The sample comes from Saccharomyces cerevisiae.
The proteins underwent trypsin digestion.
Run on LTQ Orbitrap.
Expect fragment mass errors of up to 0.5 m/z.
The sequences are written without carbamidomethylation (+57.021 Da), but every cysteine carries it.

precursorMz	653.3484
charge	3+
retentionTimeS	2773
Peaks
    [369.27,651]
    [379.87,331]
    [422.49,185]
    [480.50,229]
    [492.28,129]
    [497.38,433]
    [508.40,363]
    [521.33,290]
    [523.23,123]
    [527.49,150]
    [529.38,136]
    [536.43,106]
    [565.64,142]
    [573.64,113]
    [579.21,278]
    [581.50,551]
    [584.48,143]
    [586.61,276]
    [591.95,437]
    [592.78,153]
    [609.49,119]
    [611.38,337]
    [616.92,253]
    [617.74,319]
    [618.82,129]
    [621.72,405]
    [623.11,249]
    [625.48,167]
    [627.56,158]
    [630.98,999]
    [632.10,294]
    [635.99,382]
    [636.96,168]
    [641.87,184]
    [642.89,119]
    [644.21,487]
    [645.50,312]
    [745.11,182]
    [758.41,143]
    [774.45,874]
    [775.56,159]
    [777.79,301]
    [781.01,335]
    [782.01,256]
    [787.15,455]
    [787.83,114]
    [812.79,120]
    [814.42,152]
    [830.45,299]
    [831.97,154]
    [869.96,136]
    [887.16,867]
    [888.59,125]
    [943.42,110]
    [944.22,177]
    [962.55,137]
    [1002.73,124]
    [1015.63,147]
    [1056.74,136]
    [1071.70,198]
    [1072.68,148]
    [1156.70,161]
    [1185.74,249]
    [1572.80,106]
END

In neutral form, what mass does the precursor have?
Mass (neutral) 1957.023 Da, computed as (m/z − 1.00728) × 3.

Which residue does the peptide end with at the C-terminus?
R = arginine.

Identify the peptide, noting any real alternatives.
ANPDRFEIGAIYNKPPR
Assignment confidence: 99%

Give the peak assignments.
- y3, 369.27
- y4, 497.38
- y5, 611.38
- y6, 774.45
- y9, 1015.63
- y9++, 508.40
- y13++, 781.01
- y13+++, 521.33
- y15++, 887.16
- y15+++, 591.95
- y16++, 944.22
- b7, 830.45
- b8, 943.42
- b10, 1071.70
- b10++, 536.43
- b10-H2O++, 527.49
- b14-NH3, 1572.80
- y6 M+1, 775.56
- b10 M+1, 1072.68

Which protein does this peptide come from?
DNA primase small subunit (PRI1, P10363), residues 75 to 91.